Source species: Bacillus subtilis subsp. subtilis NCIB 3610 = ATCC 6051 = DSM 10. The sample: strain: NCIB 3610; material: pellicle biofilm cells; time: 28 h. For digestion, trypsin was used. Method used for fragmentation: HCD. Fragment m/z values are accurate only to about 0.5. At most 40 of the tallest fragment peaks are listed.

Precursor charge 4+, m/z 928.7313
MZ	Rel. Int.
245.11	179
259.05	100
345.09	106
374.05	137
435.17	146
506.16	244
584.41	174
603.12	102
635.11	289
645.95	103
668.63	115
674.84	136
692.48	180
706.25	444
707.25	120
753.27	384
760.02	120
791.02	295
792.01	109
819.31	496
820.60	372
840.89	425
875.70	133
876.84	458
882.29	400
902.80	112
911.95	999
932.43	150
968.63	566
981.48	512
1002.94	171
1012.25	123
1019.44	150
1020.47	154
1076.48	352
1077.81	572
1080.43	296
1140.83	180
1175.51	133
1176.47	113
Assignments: 435.17 (y3), 506.16 (y4), 635.11 (y5 or b11(2+)), 645.95 (b18(3+)), 674.84 (b19(3+)), 706.25 (y6), 707.25 (y6 M+1), 791.02 (b14(2+)), 819.31 (y7), 840.89 (b15(2+)), 911.95 (b17(2+)), 932.43 (y8), 981.48 (y19(2+)), 1019.44 (y9), 1076.48 (y10), 1175.51 (y11), 1176.47 (y11 M+1)
Match: EISKPIEGK(+70.04)ESIAQVAAISAADEEVGSLIAEAMER (40%); else EISK(+70.04)PIEGKESIAQVAAISAADEEVGSLIAEAMER (25%); else another sequence or form (35%)
These differ only in where the modification sits.
Precursor neutral mass: 3710.896 Da